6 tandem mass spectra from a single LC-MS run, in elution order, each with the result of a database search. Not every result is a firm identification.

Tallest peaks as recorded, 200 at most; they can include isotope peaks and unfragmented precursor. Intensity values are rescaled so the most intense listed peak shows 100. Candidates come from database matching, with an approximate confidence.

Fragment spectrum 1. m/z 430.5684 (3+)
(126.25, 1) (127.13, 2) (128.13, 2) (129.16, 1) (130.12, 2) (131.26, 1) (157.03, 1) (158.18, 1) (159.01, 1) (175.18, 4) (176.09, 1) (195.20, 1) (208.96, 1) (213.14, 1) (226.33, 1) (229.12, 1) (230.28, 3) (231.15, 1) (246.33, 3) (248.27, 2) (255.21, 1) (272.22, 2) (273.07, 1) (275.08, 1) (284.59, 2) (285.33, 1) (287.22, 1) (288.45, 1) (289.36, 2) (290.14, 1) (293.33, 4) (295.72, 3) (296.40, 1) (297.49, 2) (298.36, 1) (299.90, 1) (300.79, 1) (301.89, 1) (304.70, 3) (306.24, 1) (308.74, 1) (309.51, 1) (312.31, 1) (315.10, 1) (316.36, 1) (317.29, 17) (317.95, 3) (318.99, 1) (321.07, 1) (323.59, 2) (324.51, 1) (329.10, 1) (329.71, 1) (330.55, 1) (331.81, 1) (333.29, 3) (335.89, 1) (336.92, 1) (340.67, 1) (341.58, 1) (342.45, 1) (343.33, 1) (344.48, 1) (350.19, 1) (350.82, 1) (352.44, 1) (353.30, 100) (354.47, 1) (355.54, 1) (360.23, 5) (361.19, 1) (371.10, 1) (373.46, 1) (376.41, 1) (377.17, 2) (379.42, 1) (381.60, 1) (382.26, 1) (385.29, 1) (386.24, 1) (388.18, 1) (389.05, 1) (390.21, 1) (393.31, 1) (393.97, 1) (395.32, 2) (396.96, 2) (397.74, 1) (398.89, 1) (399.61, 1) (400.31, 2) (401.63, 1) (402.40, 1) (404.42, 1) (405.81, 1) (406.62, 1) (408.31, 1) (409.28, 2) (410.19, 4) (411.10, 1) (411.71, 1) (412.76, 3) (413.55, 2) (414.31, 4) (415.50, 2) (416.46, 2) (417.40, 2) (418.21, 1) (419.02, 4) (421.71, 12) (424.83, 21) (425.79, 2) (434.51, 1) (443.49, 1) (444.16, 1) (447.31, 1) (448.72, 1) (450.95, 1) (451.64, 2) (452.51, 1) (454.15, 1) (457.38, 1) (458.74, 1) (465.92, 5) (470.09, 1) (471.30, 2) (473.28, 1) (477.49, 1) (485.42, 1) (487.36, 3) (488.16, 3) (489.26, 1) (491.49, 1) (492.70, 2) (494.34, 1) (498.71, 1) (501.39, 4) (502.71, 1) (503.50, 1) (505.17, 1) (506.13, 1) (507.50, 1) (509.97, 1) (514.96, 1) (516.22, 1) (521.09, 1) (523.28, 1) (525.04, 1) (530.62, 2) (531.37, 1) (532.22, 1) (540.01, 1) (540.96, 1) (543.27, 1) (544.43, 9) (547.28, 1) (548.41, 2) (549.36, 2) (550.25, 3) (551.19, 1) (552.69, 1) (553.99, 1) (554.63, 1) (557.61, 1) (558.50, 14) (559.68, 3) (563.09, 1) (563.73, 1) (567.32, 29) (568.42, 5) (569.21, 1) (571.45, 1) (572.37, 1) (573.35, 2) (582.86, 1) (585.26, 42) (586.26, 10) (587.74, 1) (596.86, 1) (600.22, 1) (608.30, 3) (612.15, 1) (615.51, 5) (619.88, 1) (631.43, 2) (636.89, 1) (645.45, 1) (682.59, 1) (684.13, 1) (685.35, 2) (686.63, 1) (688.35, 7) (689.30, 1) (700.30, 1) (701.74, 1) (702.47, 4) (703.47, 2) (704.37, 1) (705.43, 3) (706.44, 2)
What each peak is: 175.18 (y1 +R), 360.23 (y3 +AN), 585.26 (y5 +PQ), 293.33 (y5(2+)), 705.43 (b4), 353.30 (b4(2+)), 465.92 (b6(2+) +PQ), 501.39 (b7(2+) +A), 558.50 (b8(2+) +N), 424.83 (p-H2O(3+)), 361.19 (y3+i), 586.26 (y5+i)
Call: [TMT6plex]-FGRDPQANR [high, 95%]
Formula: C52[13C]4H89N18[15N]O16
Intensity explained: 42%
Source protein: YjjI family glycine radical enzyme (PAPYR_3993, A0ABQ8UL40)
Protein positions: 388-396
Species: Paratrimastix pyriformis
Observed mass: 1288.683 Da

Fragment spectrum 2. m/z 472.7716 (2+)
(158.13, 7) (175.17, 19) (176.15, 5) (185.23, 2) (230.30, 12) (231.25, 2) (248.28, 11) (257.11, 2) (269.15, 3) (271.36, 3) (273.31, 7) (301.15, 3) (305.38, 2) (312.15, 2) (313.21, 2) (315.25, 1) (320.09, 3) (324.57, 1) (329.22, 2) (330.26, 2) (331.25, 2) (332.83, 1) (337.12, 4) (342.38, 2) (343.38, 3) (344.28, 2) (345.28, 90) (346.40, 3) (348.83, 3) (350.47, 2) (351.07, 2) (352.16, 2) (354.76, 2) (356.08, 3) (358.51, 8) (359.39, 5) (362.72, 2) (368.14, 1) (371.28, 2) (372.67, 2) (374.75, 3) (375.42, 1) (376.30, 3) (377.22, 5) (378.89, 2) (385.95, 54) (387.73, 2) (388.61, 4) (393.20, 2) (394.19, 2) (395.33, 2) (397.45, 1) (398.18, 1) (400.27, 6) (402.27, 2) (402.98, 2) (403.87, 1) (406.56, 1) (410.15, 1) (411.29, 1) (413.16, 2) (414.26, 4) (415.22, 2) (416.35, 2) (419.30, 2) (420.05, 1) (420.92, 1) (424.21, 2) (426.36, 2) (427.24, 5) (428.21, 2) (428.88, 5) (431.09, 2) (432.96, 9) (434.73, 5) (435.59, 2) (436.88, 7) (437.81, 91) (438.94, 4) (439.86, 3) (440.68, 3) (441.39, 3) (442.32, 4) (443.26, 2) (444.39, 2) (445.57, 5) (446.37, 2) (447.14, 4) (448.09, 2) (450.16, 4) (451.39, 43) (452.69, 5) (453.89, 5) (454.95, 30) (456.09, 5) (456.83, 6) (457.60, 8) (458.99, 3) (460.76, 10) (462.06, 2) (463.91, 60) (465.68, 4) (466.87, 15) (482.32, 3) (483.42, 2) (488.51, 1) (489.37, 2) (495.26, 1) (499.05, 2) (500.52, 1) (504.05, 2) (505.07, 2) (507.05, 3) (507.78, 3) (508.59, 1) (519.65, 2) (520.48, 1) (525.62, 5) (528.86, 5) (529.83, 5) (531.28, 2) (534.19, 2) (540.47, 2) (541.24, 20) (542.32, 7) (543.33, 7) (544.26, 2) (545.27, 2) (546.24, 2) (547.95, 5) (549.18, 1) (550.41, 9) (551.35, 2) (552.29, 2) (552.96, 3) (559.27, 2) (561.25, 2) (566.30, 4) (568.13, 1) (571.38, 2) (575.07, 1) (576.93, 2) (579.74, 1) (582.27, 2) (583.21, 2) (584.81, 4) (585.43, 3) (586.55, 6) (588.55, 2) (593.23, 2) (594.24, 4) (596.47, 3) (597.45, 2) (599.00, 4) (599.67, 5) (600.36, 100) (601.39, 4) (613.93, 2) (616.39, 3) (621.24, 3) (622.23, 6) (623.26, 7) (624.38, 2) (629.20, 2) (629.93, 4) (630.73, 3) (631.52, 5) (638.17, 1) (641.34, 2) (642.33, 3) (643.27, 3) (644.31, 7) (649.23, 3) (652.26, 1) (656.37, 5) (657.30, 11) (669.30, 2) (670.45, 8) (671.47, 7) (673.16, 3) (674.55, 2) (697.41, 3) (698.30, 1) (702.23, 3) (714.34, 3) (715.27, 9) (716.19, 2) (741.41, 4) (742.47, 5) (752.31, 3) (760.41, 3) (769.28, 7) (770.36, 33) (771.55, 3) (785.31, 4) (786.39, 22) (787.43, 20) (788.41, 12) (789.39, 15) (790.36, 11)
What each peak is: 175.17 (y1 +R), 442.32 (y4 +PGL), 600.36 (y6 +AS), 657.30 (b5), 770.36 (b6 +L), 345.28 (y3 or b1), 463.91 (p-H2O(2+)), 601.39 (y6+i), 771.55 (b6+i)
Call: [TMT6plex]-DASPGLR [low, 55%]; else [TMT6plex]-DASPGIR [very low, 15%]
Observed mass: 943.529 Da

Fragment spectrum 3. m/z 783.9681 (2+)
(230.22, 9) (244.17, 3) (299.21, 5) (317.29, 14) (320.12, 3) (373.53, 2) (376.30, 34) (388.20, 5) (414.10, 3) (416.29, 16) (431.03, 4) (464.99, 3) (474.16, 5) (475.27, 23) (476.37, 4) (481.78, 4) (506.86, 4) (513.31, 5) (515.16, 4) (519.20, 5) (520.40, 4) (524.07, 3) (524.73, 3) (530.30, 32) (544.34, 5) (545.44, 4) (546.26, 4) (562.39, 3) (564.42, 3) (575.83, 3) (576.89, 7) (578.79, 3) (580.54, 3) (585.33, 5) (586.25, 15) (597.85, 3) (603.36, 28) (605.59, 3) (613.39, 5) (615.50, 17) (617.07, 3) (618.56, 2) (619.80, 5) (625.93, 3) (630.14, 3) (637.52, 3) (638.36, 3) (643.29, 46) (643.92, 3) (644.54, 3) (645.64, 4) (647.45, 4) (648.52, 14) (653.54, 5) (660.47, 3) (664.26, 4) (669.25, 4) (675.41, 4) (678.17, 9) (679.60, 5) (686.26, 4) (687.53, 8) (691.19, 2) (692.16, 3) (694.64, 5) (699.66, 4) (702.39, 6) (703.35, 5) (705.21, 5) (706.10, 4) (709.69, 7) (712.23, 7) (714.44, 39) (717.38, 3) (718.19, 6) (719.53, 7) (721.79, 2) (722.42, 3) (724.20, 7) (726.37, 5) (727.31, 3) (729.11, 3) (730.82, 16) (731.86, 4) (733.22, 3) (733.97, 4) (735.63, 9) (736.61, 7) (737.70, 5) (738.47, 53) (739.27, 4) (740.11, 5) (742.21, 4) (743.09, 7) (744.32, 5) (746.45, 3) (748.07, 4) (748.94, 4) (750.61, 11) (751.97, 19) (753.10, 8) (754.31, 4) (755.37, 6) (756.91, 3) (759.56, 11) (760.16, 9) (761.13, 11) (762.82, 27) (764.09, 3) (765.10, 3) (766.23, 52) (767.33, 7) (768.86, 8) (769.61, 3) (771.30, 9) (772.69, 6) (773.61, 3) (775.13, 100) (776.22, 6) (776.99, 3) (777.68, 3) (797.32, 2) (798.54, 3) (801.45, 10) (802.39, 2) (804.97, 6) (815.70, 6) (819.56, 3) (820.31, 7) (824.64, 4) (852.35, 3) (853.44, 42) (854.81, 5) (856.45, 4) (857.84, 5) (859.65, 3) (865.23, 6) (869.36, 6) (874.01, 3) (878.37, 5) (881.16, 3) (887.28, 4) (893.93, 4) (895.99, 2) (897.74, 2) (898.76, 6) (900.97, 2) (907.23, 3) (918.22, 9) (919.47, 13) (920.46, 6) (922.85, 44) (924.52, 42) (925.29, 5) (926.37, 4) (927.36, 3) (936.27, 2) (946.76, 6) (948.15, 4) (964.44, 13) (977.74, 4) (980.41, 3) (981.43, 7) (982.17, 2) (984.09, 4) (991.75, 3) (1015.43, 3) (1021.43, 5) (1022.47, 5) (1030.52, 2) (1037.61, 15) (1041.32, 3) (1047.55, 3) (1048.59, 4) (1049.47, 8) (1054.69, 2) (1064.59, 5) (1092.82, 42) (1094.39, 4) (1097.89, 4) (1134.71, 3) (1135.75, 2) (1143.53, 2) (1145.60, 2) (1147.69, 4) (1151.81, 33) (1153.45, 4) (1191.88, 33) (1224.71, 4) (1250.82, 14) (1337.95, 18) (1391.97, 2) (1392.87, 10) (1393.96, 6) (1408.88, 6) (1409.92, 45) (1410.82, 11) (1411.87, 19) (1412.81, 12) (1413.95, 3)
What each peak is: no assignments
Call: unassigned
Observed mass: 1565.922 Da

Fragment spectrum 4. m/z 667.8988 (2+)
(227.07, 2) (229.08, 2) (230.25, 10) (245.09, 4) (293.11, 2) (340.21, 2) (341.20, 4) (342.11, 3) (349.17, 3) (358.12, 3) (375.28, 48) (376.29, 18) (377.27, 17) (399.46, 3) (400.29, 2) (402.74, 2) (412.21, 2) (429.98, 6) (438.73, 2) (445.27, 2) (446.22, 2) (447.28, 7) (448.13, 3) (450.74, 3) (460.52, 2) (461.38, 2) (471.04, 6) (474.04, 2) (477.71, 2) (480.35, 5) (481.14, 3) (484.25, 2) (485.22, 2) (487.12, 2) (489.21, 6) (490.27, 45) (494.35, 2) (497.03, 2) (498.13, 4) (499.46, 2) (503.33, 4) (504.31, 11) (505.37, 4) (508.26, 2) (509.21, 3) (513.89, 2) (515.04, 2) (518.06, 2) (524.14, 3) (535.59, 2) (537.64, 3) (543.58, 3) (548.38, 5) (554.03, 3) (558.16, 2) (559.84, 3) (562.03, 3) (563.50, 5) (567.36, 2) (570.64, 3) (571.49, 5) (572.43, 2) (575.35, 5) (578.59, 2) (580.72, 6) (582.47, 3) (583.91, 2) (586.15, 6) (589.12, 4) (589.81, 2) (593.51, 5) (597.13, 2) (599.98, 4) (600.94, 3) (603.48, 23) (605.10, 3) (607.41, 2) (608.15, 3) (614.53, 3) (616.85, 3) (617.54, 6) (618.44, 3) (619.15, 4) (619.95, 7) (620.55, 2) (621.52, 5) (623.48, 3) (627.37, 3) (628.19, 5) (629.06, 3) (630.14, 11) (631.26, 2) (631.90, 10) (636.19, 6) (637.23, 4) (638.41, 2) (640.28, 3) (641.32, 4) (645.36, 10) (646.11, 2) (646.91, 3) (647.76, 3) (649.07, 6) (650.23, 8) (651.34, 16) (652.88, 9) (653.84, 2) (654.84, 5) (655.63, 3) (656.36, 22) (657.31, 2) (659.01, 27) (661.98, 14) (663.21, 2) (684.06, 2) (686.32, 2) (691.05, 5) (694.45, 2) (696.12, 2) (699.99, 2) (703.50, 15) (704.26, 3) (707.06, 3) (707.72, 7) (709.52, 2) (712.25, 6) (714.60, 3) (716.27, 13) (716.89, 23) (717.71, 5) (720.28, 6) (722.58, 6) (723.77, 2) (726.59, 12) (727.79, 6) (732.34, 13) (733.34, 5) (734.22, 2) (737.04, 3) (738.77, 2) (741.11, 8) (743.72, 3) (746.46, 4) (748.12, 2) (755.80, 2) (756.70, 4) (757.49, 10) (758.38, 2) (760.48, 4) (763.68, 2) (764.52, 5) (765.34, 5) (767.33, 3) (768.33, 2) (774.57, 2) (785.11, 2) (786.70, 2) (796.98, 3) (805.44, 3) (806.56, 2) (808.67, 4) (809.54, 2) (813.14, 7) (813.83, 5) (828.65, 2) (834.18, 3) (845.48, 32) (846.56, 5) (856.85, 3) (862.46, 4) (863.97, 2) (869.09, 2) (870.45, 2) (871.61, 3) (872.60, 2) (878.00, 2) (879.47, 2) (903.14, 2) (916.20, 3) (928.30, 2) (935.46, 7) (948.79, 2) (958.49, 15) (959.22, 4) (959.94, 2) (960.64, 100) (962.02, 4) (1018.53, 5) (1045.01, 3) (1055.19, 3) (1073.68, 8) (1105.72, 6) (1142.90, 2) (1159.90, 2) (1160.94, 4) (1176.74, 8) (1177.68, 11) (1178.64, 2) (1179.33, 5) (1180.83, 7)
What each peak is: 375.28 (y3 +ISR), 732.34 (y6 +LED), 845.48 (y7 +L), 958.49 (y8 +L), 603.48 (b3 +[TMT6plex]-FLL), 716.27 (b4 +L), 960.64 (b6 +ED), 1073.68 (b7 +I), 490.27 (y4 or b2), 659.01 (p-H2O(2+)), 733.34 (y6+i), 846.56 (y7+i)
Call: [TMT6plex]-FLLLEDISR [high, 90%]
Formula: C59[13C]4H104N13[15N]O17
Intensity explained: 30%
Source protein: PAS domain S-box protein (PAPYR_6103, A0ABQ8UG91)
Protein positions: 305-313
Species: Paratrimastix pyriformis
Observed mass: 1333.783 Da

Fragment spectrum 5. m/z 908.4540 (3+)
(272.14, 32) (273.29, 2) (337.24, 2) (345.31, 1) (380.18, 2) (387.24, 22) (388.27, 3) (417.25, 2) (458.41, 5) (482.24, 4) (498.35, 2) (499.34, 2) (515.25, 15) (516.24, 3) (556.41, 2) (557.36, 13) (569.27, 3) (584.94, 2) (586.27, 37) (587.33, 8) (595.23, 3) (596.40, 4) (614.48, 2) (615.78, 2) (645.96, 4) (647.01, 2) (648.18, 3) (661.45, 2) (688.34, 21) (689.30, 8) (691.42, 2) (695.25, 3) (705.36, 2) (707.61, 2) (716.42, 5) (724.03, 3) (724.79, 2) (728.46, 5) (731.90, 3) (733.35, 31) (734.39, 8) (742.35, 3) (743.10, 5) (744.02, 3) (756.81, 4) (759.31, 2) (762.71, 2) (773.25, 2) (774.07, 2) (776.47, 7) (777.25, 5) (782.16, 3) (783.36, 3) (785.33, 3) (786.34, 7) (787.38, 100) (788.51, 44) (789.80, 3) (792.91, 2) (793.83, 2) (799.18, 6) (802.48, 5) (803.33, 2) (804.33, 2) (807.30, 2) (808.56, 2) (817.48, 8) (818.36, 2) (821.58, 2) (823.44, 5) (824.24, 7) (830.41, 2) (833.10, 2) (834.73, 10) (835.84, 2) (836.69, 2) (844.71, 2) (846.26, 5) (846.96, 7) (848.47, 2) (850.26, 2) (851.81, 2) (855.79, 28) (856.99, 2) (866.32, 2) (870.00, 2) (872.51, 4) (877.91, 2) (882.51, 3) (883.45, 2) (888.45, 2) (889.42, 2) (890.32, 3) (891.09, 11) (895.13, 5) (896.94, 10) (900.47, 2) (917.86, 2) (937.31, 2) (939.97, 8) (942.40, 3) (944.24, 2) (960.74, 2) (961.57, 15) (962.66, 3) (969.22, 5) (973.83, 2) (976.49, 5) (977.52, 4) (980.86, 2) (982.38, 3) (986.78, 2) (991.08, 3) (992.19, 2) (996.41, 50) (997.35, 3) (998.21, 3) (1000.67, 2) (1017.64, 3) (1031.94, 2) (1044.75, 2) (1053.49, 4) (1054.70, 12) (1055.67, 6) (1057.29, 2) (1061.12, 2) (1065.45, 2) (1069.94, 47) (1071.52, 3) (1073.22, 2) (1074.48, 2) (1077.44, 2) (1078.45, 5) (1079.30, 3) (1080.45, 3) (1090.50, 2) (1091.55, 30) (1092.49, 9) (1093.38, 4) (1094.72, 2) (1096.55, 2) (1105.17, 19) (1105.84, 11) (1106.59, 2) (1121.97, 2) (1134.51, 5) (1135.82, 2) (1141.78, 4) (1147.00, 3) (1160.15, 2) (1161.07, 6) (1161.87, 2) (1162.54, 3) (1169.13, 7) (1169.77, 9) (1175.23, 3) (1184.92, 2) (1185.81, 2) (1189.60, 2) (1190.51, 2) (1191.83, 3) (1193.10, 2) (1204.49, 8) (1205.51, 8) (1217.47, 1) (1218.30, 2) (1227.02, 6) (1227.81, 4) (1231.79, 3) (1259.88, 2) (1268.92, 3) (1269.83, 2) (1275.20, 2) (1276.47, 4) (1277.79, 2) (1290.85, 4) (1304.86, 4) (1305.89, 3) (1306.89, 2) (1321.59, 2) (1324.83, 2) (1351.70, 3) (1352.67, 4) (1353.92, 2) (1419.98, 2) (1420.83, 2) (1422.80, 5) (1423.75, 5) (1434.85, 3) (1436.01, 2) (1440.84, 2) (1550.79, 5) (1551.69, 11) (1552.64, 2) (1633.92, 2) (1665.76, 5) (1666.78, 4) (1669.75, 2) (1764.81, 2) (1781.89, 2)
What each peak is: no assignments
Call: none found
Observed mass: 2722.340 Da

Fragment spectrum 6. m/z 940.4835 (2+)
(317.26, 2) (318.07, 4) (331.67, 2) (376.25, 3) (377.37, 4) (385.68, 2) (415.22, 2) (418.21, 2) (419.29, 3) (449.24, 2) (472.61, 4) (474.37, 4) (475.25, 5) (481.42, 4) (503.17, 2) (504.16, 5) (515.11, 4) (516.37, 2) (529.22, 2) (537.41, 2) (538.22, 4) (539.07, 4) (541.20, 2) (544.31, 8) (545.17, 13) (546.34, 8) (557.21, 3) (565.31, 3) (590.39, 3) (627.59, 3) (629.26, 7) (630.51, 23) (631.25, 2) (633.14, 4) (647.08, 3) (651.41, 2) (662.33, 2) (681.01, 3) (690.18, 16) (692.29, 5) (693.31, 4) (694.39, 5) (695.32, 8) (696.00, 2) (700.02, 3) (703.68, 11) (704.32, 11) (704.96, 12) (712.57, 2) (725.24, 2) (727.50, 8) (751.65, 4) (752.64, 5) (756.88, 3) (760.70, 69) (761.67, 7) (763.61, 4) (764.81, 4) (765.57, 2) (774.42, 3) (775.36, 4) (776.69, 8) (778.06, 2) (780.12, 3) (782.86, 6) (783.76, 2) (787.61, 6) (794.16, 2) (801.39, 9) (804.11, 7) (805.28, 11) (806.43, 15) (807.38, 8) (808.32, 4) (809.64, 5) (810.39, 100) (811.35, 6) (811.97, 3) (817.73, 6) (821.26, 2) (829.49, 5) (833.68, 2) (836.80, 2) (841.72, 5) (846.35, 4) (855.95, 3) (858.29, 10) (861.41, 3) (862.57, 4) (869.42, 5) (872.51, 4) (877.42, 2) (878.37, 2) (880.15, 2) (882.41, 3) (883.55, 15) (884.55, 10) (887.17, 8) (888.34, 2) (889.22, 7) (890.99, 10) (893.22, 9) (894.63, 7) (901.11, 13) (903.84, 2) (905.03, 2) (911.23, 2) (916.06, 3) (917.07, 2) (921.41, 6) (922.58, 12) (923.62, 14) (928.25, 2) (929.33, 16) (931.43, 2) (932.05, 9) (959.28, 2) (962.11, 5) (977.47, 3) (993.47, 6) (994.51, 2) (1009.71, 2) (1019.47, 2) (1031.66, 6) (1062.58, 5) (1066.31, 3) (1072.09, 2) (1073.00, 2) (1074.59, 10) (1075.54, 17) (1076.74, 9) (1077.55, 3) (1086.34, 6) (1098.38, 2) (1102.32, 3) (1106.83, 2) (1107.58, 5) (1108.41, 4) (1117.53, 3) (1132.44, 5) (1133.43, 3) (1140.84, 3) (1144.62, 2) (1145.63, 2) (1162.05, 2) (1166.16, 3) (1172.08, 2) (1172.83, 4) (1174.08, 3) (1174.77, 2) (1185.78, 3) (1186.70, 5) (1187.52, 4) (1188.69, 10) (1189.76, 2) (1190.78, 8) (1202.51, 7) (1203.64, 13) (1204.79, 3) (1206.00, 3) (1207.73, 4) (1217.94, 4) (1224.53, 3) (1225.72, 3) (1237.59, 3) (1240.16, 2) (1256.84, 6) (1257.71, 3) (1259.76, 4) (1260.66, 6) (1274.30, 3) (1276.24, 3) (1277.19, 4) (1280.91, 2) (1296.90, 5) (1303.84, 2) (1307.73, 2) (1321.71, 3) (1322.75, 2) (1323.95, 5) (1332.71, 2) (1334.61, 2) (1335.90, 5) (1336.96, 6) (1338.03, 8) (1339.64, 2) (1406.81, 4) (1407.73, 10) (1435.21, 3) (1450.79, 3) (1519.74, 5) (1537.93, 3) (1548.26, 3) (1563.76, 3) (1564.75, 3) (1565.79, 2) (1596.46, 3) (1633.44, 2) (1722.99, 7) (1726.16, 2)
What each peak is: no assignments
Call: unidentified
Observed mass: 1878.952 Da

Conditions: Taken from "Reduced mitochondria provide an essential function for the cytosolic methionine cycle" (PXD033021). Sample: Paratrimastix pyriformis. Sample details: material: cells; tmt channels: differential centrifugation subcellular fractions (LOPIT). Digestion of the proteins employed trypsin. Fragmentation by CID; spectra measured on Orbitrap Fusion. MS2 resolution: low (0.5 m/z tolerance).